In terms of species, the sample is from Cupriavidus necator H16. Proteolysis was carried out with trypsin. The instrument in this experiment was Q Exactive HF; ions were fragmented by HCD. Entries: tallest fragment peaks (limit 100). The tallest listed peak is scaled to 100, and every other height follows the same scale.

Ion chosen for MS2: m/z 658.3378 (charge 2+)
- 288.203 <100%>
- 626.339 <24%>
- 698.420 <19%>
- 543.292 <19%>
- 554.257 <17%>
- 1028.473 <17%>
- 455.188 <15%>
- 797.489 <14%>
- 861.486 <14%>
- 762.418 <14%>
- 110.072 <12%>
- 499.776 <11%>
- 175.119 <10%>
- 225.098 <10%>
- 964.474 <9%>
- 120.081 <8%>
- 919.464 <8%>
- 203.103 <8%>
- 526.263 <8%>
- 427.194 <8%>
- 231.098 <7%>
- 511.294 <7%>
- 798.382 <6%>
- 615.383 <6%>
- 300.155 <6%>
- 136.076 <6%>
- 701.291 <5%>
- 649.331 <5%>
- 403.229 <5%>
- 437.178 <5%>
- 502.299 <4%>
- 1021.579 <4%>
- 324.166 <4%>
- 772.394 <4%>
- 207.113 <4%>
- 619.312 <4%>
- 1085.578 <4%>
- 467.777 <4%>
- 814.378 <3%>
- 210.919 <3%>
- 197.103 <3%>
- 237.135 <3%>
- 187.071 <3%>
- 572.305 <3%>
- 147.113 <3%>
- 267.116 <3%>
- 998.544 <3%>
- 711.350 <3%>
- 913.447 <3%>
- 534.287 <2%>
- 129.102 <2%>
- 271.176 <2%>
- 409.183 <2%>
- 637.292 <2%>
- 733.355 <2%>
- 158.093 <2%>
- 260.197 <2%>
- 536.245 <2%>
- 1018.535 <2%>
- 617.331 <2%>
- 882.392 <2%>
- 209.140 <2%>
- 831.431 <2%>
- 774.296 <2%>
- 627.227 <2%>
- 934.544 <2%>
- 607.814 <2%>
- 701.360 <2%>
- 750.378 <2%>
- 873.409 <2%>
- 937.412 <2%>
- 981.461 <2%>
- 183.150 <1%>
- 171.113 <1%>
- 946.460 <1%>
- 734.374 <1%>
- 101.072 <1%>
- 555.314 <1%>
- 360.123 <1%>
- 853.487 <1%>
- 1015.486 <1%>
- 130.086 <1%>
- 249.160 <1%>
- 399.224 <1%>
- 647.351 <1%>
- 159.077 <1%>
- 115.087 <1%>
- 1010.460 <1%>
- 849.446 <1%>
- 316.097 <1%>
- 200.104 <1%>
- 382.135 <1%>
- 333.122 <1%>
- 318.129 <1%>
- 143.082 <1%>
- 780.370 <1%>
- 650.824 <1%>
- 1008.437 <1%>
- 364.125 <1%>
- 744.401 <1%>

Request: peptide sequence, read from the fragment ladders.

A neutral mass of 1314.661 Da follows from the precursor at m/z 658.3378 with charge 2+.

y series, C-terminal end first, starting from the mass of water plus a proton (19.018):
y1 175.119: +156.101 = R
y2 288.203: +113.084 = L/I
y3 403.229: +115.026 = D
y4 502.299: +99.070 = V
y5 615.383: +113.084 = L/I
y6 762.418: +147.035 = M(+15.99)
y7 861.486: +99.068 = V
y8 998.544: +137.058 = H
y9 1085.578: +87.034 = S
Between the last y ion and the whole peptide (MH+): 230.09 = perhaps E + T, or M + V (order unknown)

b ladder as read from the N-terminus, with a proton (1.007) as the base:
b2 231.098: +230.091 = perhaps E + T, or M + V (order unknown)
b3 318.129: +87.031 = S
b4 455.188: +137.059 = H
b5 554.257: +99.069 = V
b6 701.291: +147.034 = M(+15.99)
b7 814.378: +113.087 = L/I
b8 913.447: +99.069 = V
b9 1028.473: +115.026 = D
From: last b ion; to: whole peptide (MH+ - H2O); difference: 269.18 = perhaps L/I + R (order unknown)

Putting the steps together: [gap 230.091]SHVM[+15.9949]LVDLR. This is not a full sequence. L is written for L/I.

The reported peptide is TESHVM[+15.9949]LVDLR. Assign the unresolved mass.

230.091 Da is TE, whose residues add up to 230.090.
Calculated mass 1314.660 Da; observed 1314.661 Da.

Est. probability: 99%
Ions assigned:
* 175.119 = y1
* 288.203 = y2
* 403.229 = y3
* 502.299 = y4
* 615.383 = y5
* 762.418 = y6
* 861.486 = y7
* 998.544 = y8
* 499.776 = y8^2
* 1085.578 = y9
* 543.292 = y9^2
* 607.814 = y10^2
* 231.098 = b2
* 318.129 = b3
* 455.188 = b4
* 554.257 = b5
* 701.291 = b6
* 814.378 = b7
* 913.447 = b8
* 1028.473 = b9
* 158.093 = y1-NH3
* 271.176 = y2-NH3
* 698.420 = y6-CH4SO
* 744.401 = y6-H2O
* 797.489 = y7-CH4SO
* 934.544 = y8-CH4SO
* 467.777 = y8-CH4SO^2
* 1021.579 = y9-CH4SO
* 511.294 = y9-CH4SO^2
* 534.287 = y9-H2O^2
* 437.178 = b4-H2O
* 536.245 = b5-H2O
* 637.292 = b6-CH4SO
* 750.378 = b7-CH4SO
* 849.446 = b8-CH4SO
* 964.474 = b9-CH4SO
* 1010.460 = b9-H2O
* 203.103 = a2
* 427.194 = a4
* 526.263 = a5
* 626.339 = precursor-CH4SO^2
* 649.331 = precursor-H2O^2
* 197.103 = int. SH-CO
* 209.140 = int. HV-CO
* 225.098 = int. SH
* 237.135 = int. HV
* 324.166 = int. SHV
* 110.072 = Imm-H